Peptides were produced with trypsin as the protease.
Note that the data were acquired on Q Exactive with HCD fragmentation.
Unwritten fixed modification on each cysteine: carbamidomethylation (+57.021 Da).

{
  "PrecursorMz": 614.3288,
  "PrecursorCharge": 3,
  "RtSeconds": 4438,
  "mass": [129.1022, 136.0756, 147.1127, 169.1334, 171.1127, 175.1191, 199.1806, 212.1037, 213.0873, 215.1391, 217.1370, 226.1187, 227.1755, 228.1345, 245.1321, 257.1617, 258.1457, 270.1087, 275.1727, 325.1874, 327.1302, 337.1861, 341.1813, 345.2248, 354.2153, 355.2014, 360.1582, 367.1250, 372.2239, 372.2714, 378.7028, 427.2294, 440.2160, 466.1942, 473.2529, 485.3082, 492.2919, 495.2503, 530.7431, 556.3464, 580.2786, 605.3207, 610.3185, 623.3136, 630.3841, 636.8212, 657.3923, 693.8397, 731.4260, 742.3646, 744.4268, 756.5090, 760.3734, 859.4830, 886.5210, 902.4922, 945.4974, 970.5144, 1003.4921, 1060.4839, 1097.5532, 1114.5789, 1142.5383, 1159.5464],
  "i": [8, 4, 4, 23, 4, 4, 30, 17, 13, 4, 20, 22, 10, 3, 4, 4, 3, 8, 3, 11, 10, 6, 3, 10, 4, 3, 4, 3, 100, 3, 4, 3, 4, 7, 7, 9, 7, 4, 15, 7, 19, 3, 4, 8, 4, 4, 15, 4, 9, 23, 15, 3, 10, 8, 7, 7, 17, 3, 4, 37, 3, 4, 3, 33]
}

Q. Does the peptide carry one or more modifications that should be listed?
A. The answer is no.

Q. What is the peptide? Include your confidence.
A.
1) LLNGPDVETGTSTAIPQK, probability 99%

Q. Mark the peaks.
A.
129.1022,y1-H2O
147.1127,y1
199.1806,a2
227.1755,b2
257.1617,y2-H2O
258.1457,y2-NH3
270.1087,internal GPD
275.1727,y2
354.2153,y3-H2O
355.2014,y3-NH3
372.2239,y3
485.3082,y4
556.3464,y5
610.3185,b6
657.3923,y6
742.3646,y15-NH3++
744.4268,y7
902.4922,y9
1097.5532,b11
1114.5789,y11-H2O
Another precursor seems to contribute: IMDPNIVGNEHYDVAR (3+, m/z 614.97): y1 175.1191, b2 245.1321, y3 345.2248, b3 360.1582, y5 623.3136, y6 760.3734, y9 1060.4839, y10 1159.5464